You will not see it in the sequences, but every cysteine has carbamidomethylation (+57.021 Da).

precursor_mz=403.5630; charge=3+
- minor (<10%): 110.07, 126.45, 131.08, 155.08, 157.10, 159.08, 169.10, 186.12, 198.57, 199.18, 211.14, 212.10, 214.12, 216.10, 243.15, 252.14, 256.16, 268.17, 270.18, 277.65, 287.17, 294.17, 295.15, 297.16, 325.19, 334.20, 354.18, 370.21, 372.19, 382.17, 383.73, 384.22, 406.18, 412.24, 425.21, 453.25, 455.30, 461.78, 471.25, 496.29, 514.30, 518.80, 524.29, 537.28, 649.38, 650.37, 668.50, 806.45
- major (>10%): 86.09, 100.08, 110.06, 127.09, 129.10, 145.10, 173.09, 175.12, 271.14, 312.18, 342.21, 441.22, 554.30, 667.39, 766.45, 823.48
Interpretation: ATGGVGVILEHR (prob. 99%)
PTMs: none; Chemical formula: C52H89N17O16; Bonds covered: 9 of 11; Species: Sordaria macrospora; Neutral mass: 1207.667 Da
Ions assigned:
Imm-L/I	86.09
Imm-H	110.07
internal-GV-CO	129.10
internal-TG-CO	131.08
a2	145.10
b2-H2O	155.08
internal-GV	157.10
internal-TG	159.08
b2	173.09
y1	175.12
b3-H2O	212.10
internal-GGV	214.12
internal-TGG	216.10
internal-VGV	256.16
internal-GVI	270.18
internal-GGVG	271.14
y4^2+	277.65
y2-H2O	294.17
y2-NH3	295.15
y2	312.18
y5^2+	334.20
y6^2+	383.73
y7^2+	412.24
b6-H2O	425.21
y3	441.22
y8^2+	461.78
y10^2+	518.80
b7-H2O	524.29
y4-NH3	537.28
y4	554.30
y5-H2O	649.38
y5	667.39
y6	766.45
y7-NH3	806.45
y7	823.48

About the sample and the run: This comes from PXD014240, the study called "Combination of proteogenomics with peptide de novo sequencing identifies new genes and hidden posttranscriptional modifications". organism=Sordaria macrospora. Conditions of this sample: strain: R19027 (wild type); genotype: wild type; genome: PRJNA391581; material: mycelium; time: 7 days; medium: BMM liquid medium; method: trypsin digestion, pH 8. For digestion, trypsin was used.